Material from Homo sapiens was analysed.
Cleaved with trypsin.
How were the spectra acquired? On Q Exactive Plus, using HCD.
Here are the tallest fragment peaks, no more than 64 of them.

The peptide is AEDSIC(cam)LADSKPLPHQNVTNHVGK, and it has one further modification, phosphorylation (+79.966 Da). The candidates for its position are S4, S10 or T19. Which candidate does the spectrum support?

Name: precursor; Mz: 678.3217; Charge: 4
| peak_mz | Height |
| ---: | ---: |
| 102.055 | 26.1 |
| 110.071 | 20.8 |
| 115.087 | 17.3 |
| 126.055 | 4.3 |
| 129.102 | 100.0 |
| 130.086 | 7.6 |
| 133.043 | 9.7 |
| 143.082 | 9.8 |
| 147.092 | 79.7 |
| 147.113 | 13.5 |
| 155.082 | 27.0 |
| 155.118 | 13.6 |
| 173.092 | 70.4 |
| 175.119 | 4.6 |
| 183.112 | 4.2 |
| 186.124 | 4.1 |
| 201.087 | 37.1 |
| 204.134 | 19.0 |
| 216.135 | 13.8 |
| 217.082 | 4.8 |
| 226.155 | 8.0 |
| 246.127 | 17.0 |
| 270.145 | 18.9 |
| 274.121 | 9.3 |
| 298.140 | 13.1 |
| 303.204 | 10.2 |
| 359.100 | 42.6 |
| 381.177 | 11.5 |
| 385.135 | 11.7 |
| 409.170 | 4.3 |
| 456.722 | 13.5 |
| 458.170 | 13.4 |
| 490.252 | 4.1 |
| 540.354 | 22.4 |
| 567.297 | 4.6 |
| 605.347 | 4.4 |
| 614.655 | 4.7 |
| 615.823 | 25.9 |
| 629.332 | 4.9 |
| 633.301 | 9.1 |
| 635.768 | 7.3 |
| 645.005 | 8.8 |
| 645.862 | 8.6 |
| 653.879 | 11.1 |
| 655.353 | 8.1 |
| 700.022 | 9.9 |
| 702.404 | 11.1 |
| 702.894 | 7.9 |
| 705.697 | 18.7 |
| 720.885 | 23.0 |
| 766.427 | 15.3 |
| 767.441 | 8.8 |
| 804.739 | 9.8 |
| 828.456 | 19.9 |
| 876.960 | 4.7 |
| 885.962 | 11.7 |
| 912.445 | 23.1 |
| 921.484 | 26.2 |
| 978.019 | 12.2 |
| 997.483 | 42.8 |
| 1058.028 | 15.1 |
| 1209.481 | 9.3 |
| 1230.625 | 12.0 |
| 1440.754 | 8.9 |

y(19)^3 at 705.697, y(15)^2 at 828.456 and y(17)^2 at 921.484: consistent with S4, not with S10. Supporting ion data: y(11)^2 at 615.823, y(13)^2 at 720.885 and y(17)^2 at 921.484. Fit: S4, not T19. The peptide is AEDS(ph)IC(cam)LADSKPLPHQNVTNHVGK; the site is S4.

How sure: 0.99
Ion assignments: 102.055 = E immonium; 110.071 = H immonium; 129.102 = y(1)-H2O; 130.086 = y(1)-NH3; 133.043 = C(cam) immonium; 147.113 = y(1); 173.092 = a(2); 186.124 = y(2)-H2O; 201.087 = b(2); 204.134 = y(2); 303.204 = y(3); 385.135 = b(4)-H3PO4; 490.252 = y(9)-NH3^2; 567.297 = y(10)^2; 614.655 = y(17)^3; 615.823 = y(11)^2; 655.353 = y(6); 705.697 = y(19)^3; 720.885 = y(13)^2; 828.456 = y(15)^2; 876.960 = y(16)-H2O^2; 885.962 = y(16)^2; 921.484 = y(17)^2; 978.019 = y(18)^2; 1058.028 = y(19)^2; 1230.625 = y(11); 1440.754 = y(13)